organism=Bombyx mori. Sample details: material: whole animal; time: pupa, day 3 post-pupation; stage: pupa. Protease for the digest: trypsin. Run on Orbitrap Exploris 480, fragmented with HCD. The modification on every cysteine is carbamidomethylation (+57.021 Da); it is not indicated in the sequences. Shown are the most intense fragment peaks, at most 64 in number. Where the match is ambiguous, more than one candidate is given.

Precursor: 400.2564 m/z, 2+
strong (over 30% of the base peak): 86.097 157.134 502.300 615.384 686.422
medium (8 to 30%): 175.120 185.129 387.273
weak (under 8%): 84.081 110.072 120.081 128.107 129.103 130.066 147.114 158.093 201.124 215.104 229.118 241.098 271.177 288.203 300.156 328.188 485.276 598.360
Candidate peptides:
* LALDVLR [99%]
Chemical formula: C36H66N10O10
Backbone bonds with an ion: 6 of 6
Observed mass: 798.498 Da
Order taken from the database: none
Labelled peaks: 175.120 is y1; 288.203 is y2; 387.273 is y3; 502.300 is y4; 615.384 is y5; 686.422 is y6; 185.129 is b2; 158.093 is y1-NH3; 271.177 is y2-NH3; 485.276 is y4-NH3; 598.360 is y5-NH3; 157.134 is a2; 201.124 is internal LD-CO; 215.104 is internal DV; 229.118 is internal LD; 300.156 is internal ALD; 328.188 is internal LDV; 86.097 is imm(L/I)